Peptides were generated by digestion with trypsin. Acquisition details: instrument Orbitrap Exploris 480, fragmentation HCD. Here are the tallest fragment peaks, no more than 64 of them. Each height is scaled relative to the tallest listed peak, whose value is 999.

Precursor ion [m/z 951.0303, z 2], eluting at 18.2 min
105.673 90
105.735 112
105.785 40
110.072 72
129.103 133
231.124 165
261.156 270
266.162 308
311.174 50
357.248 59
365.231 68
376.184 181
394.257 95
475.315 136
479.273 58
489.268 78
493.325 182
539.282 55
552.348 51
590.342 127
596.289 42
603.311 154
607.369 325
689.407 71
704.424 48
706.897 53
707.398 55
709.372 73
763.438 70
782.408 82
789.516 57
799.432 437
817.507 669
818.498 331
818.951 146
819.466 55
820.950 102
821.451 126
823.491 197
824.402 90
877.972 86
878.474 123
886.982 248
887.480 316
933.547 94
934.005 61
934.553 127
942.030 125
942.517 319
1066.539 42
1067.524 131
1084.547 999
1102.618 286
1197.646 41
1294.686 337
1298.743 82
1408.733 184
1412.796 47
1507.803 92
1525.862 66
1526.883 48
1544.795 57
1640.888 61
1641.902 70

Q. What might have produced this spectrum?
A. KHKVNPIPGMPVNIDNK (prob. 99%)

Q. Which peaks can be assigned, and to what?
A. Imm-H = 110.072, y1-H2O+ = 129.103, y2+ = 261.156, b2+ = 266.162, int(VNP) = 311.174, int(HKV) = 365.231, y3+ = 376.184, b3+ = 394.257, b4-H2O+ = 475.315, int(HKVN) = 479.273, y4+ = 489.268, b4+ = 493.325, int(PVNID) = 539.282, b5-NH3+ = 590.342, int(PGMPVN) = 596.289, y5+ = 603.311, b5+ = 607.369, b6+ = 704.424, b13++ = 706.897, b13++ isotope = 707.398, b14++ = 763.438, y7-NH3+ = 782.408, a7+ = 789.516, y7+ = 799.432, b7+ = 817.507, b15++ = 820.950, b15++ isotope = 821.451, b16++ = 877.972, y16-NH3++ = 878.474, y16++ = 886.982, y16++ isotope = 887.480, precursor-H2O++ = 942.030, precursor-NH3++ = 942.517, y10-H2O+ = 1066.539, y10-NH3+ = 1067.524, y10+ = 1084.547, b10+ = 1102.618, y12+ = 1294.686, b12+ = 1298.743, y13+ = 1408.733, b13+ = 1412.796, y14+ = 1507.803, b14+ = 1525.862, b15+ = 1640.888, b15+ isotope = 1641.902

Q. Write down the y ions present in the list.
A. y2, y3, y4, y5, y7, y10, y12, y13, y14 and y16.

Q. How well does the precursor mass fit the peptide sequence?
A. The calculated value is m/z 951.0249, and the resulting error is +5.7 ppm.

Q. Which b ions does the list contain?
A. b2, b3, b4, b5, b6, b7, b10, b12, b13, b14, b15 and b16.

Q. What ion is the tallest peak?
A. m/z 1084.547 is y10+: the last 10 residues (PGMPVNIDNK), charge 1+.